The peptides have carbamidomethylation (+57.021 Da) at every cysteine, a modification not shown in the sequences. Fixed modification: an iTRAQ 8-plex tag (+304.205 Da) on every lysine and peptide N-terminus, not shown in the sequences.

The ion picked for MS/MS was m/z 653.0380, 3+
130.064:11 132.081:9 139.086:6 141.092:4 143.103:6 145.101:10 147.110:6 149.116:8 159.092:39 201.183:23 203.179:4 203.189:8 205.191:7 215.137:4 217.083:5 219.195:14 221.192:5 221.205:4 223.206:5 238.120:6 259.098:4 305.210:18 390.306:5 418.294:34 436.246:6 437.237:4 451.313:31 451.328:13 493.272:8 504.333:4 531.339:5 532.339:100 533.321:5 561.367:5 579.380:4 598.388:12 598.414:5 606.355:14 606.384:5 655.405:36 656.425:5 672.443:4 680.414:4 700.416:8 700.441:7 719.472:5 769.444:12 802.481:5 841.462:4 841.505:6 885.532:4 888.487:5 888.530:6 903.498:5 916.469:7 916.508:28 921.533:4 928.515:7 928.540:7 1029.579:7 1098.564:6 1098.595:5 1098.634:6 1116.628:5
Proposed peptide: INPASELSWGFK
Estimated probability: 0.99
Formula: C77[13C]14H141N21[15N]2O24
Calculated monoisotopic mass: 1956.0930 Da
Precursor mass error: -0.4 ppm
Matched intensity: 53%
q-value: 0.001
Species: Felis catus
Residues the ladder does not order: P3-A4, S5-E6
Peaks accounted for: imm(W) 159.092, internal-SE 217.083, cleaved tag 305.210, a(1) 390.306, b(1) 418.294, y(1) 451.313, b(2) 532.339, y(2) 598.388, y(3) 655.405, b(4) 700.441, b(5)-18 769.444, b(6) 916.508, y(5) 928.515, b(7) 1029.579, b(8)-18 1098.595, b(8) 1116.628

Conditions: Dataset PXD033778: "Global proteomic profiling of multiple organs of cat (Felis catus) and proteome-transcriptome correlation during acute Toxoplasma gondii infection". The origin of the sample is Felis catus. Recorded for this sample: time: 7 days post-infection. Digest: trypsin. Measurements were performed with TripleTOF 5600 as the instrument.